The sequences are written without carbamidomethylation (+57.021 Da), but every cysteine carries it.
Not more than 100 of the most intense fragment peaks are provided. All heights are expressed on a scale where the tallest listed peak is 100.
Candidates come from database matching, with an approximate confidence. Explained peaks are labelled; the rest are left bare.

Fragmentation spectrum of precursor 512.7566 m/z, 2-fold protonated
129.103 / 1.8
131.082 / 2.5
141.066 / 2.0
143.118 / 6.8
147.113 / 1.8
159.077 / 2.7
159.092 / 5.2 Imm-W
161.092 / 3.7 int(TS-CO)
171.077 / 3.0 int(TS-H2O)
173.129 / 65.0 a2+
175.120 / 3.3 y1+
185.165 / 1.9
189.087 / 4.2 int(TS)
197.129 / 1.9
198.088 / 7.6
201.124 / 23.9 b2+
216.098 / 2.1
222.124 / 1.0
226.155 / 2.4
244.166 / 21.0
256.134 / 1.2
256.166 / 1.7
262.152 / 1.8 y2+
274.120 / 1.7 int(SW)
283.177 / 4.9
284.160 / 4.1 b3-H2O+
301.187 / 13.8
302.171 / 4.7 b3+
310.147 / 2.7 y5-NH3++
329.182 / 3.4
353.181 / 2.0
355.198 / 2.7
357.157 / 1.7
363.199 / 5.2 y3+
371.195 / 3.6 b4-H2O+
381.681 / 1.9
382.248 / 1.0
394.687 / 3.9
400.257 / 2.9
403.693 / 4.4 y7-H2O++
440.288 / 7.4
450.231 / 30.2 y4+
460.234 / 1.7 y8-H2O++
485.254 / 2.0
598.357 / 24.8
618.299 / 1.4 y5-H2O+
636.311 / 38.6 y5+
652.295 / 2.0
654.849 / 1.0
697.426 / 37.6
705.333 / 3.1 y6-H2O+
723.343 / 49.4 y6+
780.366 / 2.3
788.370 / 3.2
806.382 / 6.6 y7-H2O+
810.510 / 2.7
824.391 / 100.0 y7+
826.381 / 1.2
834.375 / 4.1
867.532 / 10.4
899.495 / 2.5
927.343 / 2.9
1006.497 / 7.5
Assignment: SLTSWSTSR (prob. 99%)
Calculated monoisotopic mass: 1023.4985 Da
Explained intensity: 64%
Backbone bonds with an ion: 7 of 8
Precursor neutral mass: 1023.499 Da
Residues whose order the peaks leave open: S1-L2

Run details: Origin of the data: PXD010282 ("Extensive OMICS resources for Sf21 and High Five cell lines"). The study covers Spodoptera frugiperda and Trichoplusia ni. Recorded for this sample: strain: High Five; material: cells; extract: tryptic peptides, high pH reversed-phase prefractionated; method: MaxQuant Andromeda peak list, HCD FTMS. The protease used was trypsin. Processing: isotope clusters collapsed and converted to charge 1; other peaks left as measured.